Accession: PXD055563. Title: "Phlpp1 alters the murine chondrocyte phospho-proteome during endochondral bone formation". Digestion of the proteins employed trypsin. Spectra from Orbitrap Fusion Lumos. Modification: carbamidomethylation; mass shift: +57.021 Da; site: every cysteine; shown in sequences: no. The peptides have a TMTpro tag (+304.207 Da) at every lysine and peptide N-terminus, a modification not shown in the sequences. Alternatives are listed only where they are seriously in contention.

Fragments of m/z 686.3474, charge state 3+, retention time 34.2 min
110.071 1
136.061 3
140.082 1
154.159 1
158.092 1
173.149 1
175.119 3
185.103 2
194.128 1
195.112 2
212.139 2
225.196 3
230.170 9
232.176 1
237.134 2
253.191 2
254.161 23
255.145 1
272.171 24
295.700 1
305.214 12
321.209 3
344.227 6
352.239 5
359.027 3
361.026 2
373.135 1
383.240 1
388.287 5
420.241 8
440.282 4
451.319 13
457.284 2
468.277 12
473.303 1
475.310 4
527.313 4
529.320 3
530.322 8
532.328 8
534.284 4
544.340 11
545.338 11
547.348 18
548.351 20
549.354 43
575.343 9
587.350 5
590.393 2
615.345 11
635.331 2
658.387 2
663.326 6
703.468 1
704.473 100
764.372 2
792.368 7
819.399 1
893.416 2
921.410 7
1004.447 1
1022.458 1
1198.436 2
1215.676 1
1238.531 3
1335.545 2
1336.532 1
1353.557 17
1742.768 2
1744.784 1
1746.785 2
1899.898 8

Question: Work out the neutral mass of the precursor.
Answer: The m/z less the proton mass (1.00728), all multiplied by 3, is 2056.020 Da.

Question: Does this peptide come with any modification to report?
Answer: No, none to report.

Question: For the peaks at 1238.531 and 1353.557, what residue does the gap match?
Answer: Spacing 115.026 -> aspartate (D), residue mass 115.027.

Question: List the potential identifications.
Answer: DNEEETTDDPRK
ID confidence: secure

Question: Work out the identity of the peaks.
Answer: 704.473 -> y3 | 1353.557 -> b9 | 451.319 -> y1 | 305.214 -> tag ion | 420.241 -> b1 | 792.368 -> b4 | 921.410 -> b5 | 663.326 -> b3 | 344.227 -> y3-NH3^2+ | 534.284 -> b2 | 1238.531 -> b8 | 635.331 -> a3 | 893.416 -> a5 | 590.393 -> y2-NH3 | 764.372 -> a4 | 1335.545 -> b9-H2O | 1022.458 -> b6 | 819.399 -> y11^2+ | 1004.447 -> b6-H2O | 295.700 -> y2-NH3^2+ | 373.135 -> NEE internal | 1336.532 -> b9-NH3

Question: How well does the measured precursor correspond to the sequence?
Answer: theoretical_mz=686.3475; error=-0.1 ppm.

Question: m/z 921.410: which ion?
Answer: The signal at m/z 921.410 corresponds to b5, namely the first 5 residues (DNEEE), charge 1+.

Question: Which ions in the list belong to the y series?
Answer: y1, y3 and y11.

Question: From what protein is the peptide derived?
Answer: Cell division cycle 5-like protein (Cdc5l, Q6A068), residues 111 to 122 (other genes whose proteins hold it: 5).